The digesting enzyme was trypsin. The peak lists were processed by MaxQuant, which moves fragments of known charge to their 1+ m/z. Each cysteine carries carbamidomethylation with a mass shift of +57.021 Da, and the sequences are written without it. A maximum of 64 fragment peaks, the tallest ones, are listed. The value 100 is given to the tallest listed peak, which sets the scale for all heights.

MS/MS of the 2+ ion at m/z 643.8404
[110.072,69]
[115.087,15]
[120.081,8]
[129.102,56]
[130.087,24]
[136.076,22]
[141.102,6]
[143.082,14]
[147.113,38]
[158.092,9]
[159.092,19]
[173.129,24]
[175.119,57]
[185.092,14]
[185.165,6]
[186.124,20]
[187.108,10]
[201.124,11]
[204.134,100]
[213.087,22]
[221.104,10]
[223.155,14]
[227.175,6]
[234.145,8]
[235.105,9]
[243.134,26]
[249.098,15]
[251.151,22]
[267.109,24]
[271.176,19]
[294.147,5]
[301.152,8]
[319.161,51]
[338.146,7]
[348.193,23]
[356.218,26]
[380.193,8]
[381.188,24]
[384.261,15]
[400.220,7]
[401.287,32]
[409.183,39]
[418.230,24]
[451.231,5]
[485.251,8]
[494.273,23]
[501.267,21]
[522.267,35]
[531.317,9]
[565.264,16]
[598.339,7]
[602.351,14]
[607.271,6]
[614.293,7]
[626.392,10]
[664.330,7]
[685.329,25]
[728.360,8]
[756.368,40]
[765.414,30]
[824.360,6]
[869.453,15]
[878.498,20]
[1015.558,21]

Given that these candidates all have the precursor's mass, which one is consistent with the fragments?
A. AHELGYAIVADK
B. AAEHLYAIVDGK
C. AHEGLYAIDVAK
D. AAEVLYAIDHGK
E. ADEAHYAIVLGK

B; AAEHLYAIVDGK.

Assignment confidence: secure, 99%
Ion assignments: 147.113 y1, 204.134 y2, 319.161 y3, 418.230 y4, 531.317 y5, 602.351 y6, 765.414 y7, 878.498 y8, 1015.558 y9, 143.082 b2, 409.183 b4, 522.267 b5, 685.329 b6, 756.368 b7, 869.453 b8, 129.102 y1-H2O, 130.087 y1-NH3, 186.124 y2-H2O, 187.108 y2-NH3, 301.152 y3-H2O, 400.220 y4-H2O, 115.087 a2, 381.188 a4, 494.273 a5, 223.155 int HL-CO, 235.105 int YA, 249.098 int EH-H2O, 251.151 int HL, 267.109 int EH, 338.146 int AEH, 348.193 int LYA, 380.193 int EHL, 451.231 int AEHL, 485.251 int HLYA, 110.072 imm H, 136.076 imm Y